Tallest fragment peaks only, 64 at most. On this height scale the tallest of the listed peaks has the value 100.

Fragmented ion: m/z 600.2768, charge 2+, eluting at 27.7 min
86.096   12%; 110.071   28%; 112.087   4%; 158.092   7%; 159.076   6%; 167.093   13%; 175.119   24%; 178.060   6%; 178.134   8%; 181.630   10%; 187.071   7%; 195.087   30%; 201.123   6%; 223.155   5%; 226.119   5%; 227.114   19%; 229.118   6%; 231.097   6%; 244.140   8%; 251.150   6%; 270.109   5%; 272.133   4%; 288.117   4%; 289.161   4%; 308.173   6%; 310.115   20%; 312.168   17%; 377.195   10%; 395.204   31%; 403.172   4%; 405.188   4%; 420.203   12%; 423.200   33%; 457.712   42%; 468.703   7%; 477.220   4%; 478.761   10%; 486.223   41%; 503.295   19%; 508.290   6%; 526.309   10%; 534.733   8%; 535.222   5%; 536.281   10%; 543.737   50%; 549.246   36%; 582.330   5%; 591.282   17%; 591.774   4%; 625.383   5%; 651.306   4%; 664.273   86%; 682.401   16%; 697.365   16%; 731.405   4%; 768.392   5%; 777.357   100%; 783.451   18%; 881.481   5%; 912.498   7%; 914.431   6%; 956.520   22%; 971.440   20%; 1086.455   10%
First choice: IDGHIDEMNR (99%)
PTMs: none; Formula: C48H78N16O18S; Monoisotopic mass: 1198.5401 Da; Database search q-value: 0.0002
Labelled peaks:
ion	m/z
imm. L/I	86.10
imm. H	110.07
imm. R-NH3	112.09
y1-NH3	158.09
int(GH-CO)	167.09
y1	175.12
int(GH)	195.09
a2	201.12
int(HI-CO)	223.16
b2	229.12
int(HI)	251.15
y2-NH3	272.13
y2	289.16
int(GHI)	308.17
int(DGH)	310.12
a4	395.20
y3-NH3	403.17
b4-H2O	405.19
y3	420.20
b4	423.20
y7++	457.71
y8-H2O++	477.22
y8++	486.22
a5	508.29
y9-H2O++	534.73
y9-NH3++	535.22
b5	536.28
y9++	543.74
y4	549.25
b6	651.31
y5	664.27
y6	777.36
y8	971.44
y9	1086.46

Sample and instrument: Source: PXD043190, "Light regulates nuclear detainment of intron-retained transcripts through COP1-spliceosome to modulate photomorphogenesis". Derived from Arabidopsis thaliana. Sample details: genotype: DCS3 overexpression (HA tag); treatment: immunoprecipitation bait DCS3 (HA tag). The protein sample was treated with trypsin for digestion. Fragmentation: HCD; instrument: Orbitrap Fusion.